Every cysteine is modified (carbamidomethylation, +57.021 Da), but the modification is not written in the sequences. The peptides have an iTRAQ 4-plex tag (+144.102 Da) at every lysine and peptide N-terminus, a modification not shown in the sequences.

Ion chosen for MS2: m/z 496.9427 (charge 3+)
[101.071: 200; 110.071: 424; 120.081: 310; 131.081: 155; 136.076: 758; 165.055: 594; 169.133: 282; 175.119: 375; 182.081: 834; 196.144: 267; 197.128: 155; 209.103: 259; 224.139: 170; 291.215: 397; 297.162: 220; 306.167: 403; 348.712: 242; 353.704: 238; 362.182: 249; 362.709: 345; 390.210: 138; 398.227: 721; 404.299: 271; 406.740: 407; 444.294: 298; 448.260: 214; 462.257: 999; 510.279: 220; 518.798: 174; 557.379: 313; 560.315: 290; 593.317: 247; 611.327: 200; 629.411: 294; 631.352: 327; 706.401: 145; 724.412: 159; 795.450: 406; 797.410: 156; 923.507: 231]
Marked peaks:
462.257 → b7(2+)
182.081 → y1
136.076 → Y immonium
398.227 → b6(2+)
110.071 → H immonium
795.450 → b6
306.167 → b4(2+)
362.709 → b5(2+)
593.317 → b4-18
353.704 → b5-18(2+)
923.507 → b7
297.162 → b4-18(2+)
510.279 → b3
101.071 → Q immonium
611.327 → b4
518.798 → b8(2+)
724.412 → b5
706.401 → b5-18
Top hit: DIHTLAQLISAY
ID confidence: firm
Calculated mass: 1487.8106 Da | Error: -2.9 ppm | Share of listed intensity explained: 53% | Species: Mus musculus | Measured neutral mass: 1487.806 Da

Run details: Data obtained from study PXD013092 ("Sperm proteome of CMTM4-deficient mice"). Source organism: Mus musculus. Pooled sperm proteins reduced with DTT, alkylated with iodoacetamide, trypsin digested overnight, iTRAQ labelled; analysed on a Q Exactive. Conditions of this sample: material: sperm; itraq mix: Cmtm4 knockout and wild type. The enzyme used for digestion was trypsin. Instrument | Q Exactive.